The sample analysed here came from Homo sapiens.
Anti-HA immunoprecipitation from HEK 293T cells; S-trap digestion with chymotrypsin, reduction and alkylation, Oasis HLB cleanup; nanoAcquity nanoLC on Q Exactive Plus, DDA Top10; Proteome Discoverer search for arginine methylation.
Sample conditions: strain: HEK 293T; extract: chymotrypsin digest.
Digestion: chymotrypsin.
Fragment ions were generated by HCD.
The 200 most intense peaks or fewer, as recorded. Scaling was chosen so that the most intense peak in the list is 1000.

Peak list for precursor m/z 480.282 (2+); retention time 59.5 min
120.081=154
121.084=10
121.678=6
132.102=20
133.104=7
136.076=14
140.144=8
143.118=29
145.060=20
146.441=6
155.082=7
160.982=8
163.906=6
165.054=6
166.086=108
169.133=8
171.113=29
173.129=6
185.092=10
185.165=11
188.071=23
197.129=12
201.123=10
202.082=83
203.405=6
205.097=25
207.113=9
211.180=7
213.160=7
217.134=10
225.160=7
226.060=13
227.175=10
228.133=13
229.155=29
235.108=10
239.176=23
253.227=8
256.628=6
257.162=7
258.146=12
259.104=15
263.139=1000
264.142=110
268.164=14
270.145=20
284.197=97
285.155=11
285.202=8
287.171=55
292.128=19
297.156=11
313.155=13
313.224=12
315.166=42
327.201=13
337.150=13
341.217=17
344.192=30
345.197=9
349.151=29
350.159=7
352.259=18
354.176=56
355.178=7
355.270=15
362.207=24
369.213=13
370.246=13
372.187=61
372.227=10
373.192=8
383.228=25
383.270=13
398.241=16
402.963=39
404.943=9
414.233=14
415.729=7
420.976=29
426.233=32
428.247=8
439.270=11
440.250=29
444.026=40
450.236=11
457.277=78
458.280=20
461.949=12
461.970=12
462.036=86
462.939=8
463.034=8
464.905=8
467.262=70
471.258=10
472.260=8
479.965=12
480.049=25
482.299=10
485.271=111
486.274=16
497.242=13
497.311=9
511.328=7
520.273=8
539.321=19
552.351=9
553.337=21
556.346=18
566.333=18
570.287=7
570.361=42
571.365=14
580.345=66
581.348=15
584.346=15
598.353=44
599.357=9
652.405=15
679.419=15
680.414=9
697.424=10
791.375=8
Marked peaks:
166.09: y1 +F
263.14: y2 +P
362.21: y3 +V
145.06: b2 +SG
202.08: b3 +G
315.17: b4 +I
372.19: b5 +G
485.27: b6 +I
598.35: b7 +L
697.42: b8 +V
297.16: b4-H2O
354.18: b5-H2O
467.26: b6-H2O
580.35: b7-H2O
679.42: b8-H2O
287.17: a4
344.19: a5
457.28: a6
570.36: a7
143.12: internal GI-CO
169.13: internal VP-CO
171.11: internal GI
185.17: internal LV-CO
197.13: internal VP
213.16: internal LV
227.18: internal IL
228.13: internal GGI
284.20: internal IGI
285.16: internal GGIG
341.22: internal GIGI
120.08: immonium F
121.08: immonium F isotope
264.14: y2 isotope
285.20: internal IGI isotope
345.20: a5 isotope
355.18: b5-H2O isotope
373.19: b5 isotope
458.28: a6 isotope
486.27: b6 isotope
571.37: a7 isotope
581.35: b7-H2O isotope
599.36: b7 isotope
Top hit: SGGIGILVPF (99%)
Chemical formula: C46H74N10O12
Monoisotopic mass: 958.5488 Da
Matched intensity: 68%
Backbone bonds with an ion: 8 of 9
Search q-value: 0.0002
Protein: Splicing factor 3B subunit 3 (SF3B3, Q15393)
Protein positions: 1123-1132
Organism: Homo sapiens
Order not fixed by the main ion series: S1-G2